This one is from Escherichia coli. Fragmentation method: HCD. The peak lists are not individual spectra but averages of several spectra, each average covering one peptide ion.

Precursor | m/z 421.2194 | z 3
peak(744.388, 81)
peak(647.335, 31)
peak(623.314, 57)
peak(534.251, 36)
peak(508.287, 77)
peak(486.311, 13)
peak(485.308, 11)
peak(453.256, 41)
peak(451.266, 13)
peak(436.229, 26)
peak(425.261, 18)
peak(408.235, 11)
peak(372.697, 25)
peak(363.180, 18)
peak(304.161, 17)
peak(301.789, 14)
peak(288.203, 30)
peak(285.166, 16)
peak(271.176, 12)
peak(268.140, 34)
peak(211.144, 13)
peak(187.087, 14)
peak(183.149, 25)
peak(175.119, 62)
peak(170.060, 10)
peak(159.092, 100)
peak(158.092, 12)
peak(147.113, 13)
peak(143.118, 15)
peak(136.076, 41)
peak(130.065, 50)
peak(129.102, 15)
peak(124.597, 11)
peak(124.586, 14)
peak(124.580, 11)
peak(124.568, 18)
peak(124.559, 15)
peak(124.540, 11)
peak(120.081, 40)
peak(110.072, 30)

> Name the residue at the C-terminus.
That is arginine (R).

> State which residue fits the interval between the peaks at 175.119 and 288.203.
Observed 113.084, residue mass 113.084, matched to leucine or isoleucine (L/I).

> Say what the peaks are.
175.119,y1
288.203,y2
451.266,y3
508.287,y4
623.314,y5
285.166,b2
453.256,b4
158.092,y1-NH3
271.176,y2-NH3
268.140,b2-NH3
436.229,b4-NH3
425.261,a4
136.076,imm. Y
159.092,imm. W

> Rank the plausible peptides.
QRPAWDGYLR (prob. 0.99)

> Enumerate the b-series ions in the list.
b2 and b4.

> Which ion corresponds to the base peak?
The m/z 159.092 peak is imm. W, meaning the immonium ion of tryptophan.

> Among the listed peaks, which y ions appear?
y1, y2, y3, y4 and y5.